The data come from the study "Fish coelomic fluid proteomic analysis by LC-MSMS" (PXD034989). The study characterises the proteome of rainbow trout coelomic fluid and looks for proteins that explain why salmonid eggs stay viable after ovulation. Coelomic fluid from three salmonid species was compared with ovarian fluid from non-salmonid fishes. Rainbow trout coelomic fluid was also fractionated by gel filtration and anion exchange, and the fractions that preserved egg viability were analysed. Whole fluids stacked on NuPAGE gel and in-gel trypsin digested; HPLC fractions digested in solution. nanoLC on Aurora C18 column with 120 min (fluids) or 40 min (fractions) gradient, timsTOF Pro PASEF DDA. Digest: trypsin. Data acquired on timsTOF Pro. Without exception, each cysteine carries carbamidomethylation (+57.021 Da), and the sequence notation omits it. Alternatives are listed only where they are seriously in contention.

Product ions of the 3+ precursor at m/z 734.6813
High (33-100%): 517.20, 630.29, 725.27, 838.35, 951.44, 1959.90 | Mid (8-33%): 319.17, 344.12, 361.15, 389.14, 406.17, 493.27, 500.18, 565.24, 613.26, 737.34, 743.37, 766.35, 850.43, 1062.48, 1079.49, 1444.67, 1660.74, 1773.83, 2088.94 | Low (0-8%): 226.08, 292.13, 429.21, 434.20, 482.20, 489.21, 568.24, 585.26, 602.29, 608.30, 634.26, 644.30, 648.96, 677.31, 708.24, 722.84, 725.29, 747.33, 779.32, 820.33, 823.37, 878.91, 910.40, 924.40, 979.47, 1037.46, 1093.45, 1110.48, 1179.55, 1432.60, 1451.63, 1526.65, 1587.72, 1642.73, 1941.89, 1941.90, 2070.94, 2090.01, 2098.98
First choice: IEWLESHQEAELEDFQAK 0.99
Elemental formula: C98H144N24O34
Calculated monoisotopic mass: 2201.0277 Da
Bonds covered: 12 of 17
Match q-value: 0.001
Protein match: 78 kDa glucose-regulated protein (A0A8C1PC20)
Location: 521-538
Neutral mass: 2201.022 Da
Peak labels: 493.27 -> y4, 608.30 -> y5, 737.34 -> y6, 850.43 -> y7, 979.47 -> y8, 1179.55 -> y10, 1444.67 -> y12, 722.84 -> y12 2+, 766.35 -> y13 2+, 1660.74 -> y14, 1773.83 -> y15, 1959.90 -> y16, 2088.94 -> y17, 429.21 -> b3, 1642.73 -> y14-H2O, 1941.90 -> y16-H2O, 2070.94 -> y17-H2O, 482.20 -> internal ESHQ